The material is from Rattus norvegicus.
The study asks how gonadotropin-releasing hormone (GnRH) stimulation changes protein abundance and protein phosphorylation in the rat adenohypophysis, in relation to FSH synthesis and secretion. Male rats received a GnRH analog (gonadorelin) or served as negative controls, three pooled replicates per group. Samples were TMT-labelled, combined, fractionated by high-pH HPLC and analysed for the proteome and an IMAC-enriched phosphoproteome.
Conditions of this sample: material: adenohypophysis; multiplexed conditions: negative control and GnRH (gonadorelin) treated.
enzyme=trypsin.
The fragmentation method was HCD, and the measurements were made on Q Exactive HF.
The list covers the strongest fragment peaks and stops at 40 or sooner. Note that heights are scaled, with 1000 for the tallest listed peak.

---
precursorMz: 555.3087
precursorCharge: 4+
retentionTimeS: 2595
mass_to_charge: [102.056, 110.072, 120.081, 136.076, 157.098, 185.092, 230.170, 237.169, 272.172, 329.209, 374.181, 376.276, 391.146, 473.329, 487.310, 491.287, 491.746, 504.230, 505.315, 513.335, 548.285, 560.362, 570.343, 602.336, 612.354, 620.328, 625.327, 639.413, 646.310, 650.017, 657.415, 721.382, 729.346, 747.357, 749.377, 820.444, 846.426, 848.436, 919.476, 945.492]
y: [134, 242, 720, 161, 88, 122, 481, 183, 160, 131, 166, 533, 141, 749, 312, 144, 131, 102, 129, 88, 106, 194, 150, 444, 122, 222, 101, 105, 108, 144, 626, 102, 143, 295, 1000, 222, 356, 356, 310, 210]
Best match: [TMT6plex]-M[Oxidation]GPDTVVITSSDLPSPK[TMT6plex] (99%)
Precursor error: +4.0 ppm
Intensity explained: 42%
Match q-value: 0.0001
Precursor neutral mass: 2217.206 Da
Peak annotations:
whole tag 230.170
y2++ 237.169
y3-NH3++ 272.172
y4++ 329.209
y1 376.276
int TSSD 391.146
y2 473.329
y3 560.362
b4 646.310
y4 657.415
b5-H2O 729.346
b5 747.357
b6 846.426
b7 945.492